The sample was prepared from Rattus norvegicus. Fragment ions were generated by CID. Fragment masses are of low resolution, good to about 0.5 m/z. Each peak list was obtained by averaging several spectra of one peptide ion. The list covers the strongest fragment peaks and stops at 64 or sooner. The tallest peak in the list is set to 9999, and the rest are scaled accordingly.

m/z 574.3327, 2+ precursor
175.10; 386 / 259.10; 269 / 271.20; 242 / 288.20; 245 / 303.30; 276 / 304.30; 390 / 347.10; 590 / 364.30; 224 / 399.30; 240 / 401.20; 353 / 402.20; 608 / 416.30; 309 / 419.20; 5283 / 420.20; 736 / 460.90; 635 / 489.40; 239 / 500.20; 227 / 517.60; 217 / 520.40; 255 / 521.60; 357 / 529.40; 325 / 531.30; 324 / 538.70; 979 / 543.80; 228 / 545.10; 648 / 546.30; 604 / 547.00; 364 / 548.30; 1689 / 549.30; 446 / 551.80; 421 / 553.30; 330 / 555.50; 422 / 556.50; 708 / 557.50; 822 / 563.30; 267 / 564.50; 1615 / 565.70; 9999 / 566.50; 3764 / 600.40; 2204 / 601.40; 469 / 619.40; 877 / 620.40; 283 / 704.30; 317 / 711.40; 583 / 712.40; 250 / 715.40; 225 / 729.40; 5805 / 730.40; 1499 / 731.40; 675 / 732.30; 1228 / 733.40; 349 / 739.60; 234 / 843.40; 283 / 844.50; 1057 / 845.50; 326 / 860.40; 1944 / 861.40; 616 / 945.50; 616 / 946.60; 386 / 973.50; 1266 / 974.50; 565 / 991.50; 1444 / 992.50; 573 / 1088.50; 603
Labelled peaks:
| m/z | ion |
|---|---|
| 175.10 | y1 +R |
| 288.20 | y2 +L |
| 416.30 | y3 +K |
| 529.40 | y4 +I |
| 600.40 | y5 +A |
| 729.40 | y6 +E |
| 844.50 | y7 +D |
| 991.50 | y8 +F |
| 419.20 | b3 +RFD |
| 548.30 | b4 +E |
| 619.40 | b5 +A |
| 732.30 | b6 +I |
| 860.40 | b7 +K |
| 973.50 | b8 +L |
| 271.20 | y2-NH3 |
| 399.30 | y3-NH3 |
| 711.40 | y6-H2O |
| 401.20 | b3-H2O |
| 402.20 | b3-NH3 |
| 715.40 | b6-NH3 |
| 843.40 | b7-NH3 |
| 704.30 | a6 |
| 945.50 | a8 |
| 565.70 | p-H2O++ |
| 420.20 | b3 isotope |
| 549.30 | b4 isotope |
| 601.40 | y5 isotope |
| 620.40 | b5 isotope |
| 730.40 | y6 isotope |
| 733.40 | b6 isotope |
| 845.50 | y7 isotope |
| 861.40 | b7 isotope |
| 992.50 | y8 isotope |
Candidate: RFDEAIKLR
Match probability: 99%
Modified residues: none
Intensity explained: 71%
Protein match: ATP-dependent 6-phosphofructokinase, muscle type (Pfkm, P47858)
Residues the ladder does not order: none